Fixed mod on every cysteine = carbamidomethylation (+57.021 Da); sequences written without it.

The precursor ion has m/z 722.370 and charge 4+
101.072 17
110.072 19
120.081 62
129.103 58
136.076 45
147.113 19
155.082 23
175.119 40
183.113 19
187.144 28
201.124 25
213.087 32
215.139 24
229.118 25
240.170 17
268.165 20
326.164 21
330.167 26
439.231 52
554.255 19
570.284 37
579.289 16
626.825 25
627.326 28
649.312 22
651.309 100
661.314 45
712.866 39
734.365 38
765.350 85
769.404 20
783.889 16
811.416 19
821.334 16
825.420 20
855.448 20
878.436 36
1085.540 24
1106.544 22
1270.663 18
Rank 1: [Gln->pyro-Glu]-QHKHDLLTEPDLGVTIDLINPDTYR
How sure: 99%
Formula: C128H200N34O42; Theoretical neutral mass: 2885.4559 Da; Explained intensity: 61%; Taxon: Homo sapiens; Neutral mass: 2885.451 Da
Assignments:
101.072 17 immonium Q
110.072 19 immonium H
120.081 62 ?
129.103 58 ?
136.076 45 immonium Y
147.113 19 ?
155.082 23 ?
175.119 40 y1+
183.113 19 int VT-H2O
187.144 28 int LT-CO
201.124 25 int VT
213.087 32 int PD
215.139 24 int LT
229.118 25 int DL
240.170 17 ?
268.165 20 ?
326.164 21 ?
330.167 26 int TID
439.231 52 y3+
554.255 19 y4+
570.284 37 ?
579.289 16 ?
626.825 25 ?
627.326 28 ?
649.312 22 b11++
651.309 100 y5+
661.314 45 ?
712.866 39 ?
734.365 38 b13++
765.350 85 y6+
769.404 20 ?
783.889 16 b14++
811.416 19 ?
821.334 16 ?
825.420 20 b15-H2O++
855.448 20 b7+
878.436 36 y7+
1085.540 24 b9+
1106.544 22 y9+
1270.663 18 ?

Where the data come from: Source organism: Homo sapiens. Recorded for this sample: material: peripheral blood mononuclear cells; treatment: inflammatory stimulation plus dexamethasone; extract: nuclear proteins; method: Q Exactive LC-MS/MS. Proteins were cut into peptides with trypsin. Fragmentation was done with HCD.